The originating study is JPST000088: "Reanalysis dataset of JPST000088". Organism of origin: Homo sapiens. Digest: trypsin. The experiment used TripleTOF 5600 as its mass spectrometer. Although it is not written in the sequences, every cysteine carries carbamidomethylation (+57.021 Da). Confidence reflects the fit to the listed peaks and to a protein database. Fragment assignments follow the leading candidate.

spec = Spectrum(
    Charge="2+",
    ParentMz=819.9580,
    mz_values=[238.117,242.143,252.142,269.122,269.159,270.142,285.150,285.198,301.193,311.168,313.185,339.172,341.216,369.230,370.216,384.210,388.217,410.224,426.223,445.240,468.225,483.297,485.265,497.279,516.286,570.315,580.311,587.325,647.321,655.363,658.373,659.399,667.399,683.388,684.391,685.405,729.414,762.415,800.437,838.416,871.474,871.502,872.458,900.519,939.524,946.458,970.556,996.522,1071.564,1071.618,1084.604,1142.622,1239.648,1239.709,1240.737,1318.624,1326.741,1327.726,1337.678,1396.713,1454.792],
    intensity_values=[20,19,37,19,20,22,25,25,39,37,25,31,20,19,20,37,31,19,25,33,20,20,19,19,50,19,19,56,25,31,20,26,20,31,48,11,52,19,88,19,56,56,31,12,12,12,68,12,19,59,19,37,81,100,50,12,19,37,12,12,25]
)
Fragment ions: 388.217 [y4]; 445.240 [y5 +G]; 516.286 [y6 +A]; 587.325 [y7 +A]; 800.437 [y10 +AAA]; 871.474 [y11 +A]; 1071.564 [y13 +TV]; 1142.622 [y14 +A]; 1239.648 [y15 +P]; 313.185 [b4]; 497.279 [b6 +SP]
First choice: LAGASPATVAAAAAAGSGPK - very high, 99%
Calculated monoisotopic mass: 1637.8737 Da | Intensity explained: 26% | Backbone bonds with an ion: 10 of 19 | Organism: Homo sapiens | Measured neutral mass: 1637.901 Da